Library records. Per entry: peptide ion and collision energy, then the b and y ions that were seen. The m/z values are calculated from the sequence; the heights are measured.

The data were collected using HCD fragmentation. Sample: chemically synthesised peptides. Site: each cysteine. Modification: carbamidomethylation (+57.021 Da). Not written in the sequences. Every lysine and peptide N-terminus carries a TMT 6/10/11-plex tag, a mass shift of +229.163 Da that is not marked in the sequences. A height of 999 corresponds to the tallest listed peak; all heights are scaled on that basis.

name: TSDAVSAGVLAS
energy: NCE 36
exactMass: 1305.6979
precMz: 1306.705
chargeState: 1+
mz: [331.218, 418.250, 533.277, 604.314, 703.382, 790.414, 861.452, 918.473, 1017.541, 1130.625]
intensity: [110, 60, 999, 679, 460, 340, 180, 529, 210, 60]
ion: ["b1", "b2", "b3", "b4", "b5", "b6", "b7", "b8", "b9", "b10"]

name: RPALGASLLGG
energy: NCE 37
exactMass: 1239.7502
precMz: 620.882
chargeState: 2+
mz: [133.061, 246.145, 362.737, 386.271, 398.256, 441.772, 498.314, 554.361, 554.856, 583.366, 667.445, 724.467, 795.504, 882.536, 995.620, 1108.704]
intensity: [60, 110, 40, 90, 90, 999, 899, 20, 380, 160, 20, 40, 90, 649, 529, 30]
ion: ["y2", "y3", "b5^2", "b1", "b6^2", "b7^2", "b8^2", "b3", "b9^2", "b10^2", "b4", "b5", "b6", "b7", "b8", "b9"]

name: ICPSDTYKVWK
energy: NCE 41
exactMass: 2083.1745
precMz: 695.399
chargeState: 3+
mz: [343.254, 376.276, 503.285, 509.844, 562.355, 591.376, 641.900, 661.423, 687.370, 699.413, 712.386, 742.929, 761.921, 791.456, 802.397, 871.471, 903.444, 1018.681, 1066.508, 1282.792, 1423.766, 1581.904]
intensity: [879, 719, 749, 100, 999, 70, 450, 519, 60, 50, 320, 70, 90, 300, 629, 240, 170, 90, 150, 60, 60, 70]
ion: ["b1", "y1", "b2", "y4^2", "y2", "y5^2", "y6^2", "y3", "b4", "y7^2", "b8^2", "y8^2", "b9^2", "y9^2", "b5", "y10^2", "b6", "y4", "b7", "y6", "b8", "y9"]

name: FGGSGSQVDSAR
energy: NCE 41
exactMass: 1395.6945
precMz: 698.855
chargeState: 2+
mz: [175.119, 246.156, 333.188, 377.239, 434.260, 448.215, 491.282, 547.283, 578.314, 635.335, 675.342, 722.367, 762.374, 819.396, 850.426, 906.428, 949.494, 963.449, 1020.470, 1064.521, 1151.553]
intensity: [529, 80, 999, 160, 80, 70, 90, 40, 100, 190, 30, 190, 20, 40, 290, 30, 40, 50, 190, 160, 30]
ion: ["y1", "y2", "y3", "b1", "b2", "y4", "b3", "y5", "b4", "b5", "y6", "b6", "y7", "y8", "b7", "y9", "b8", "y10", "y11", "b9", "b10"]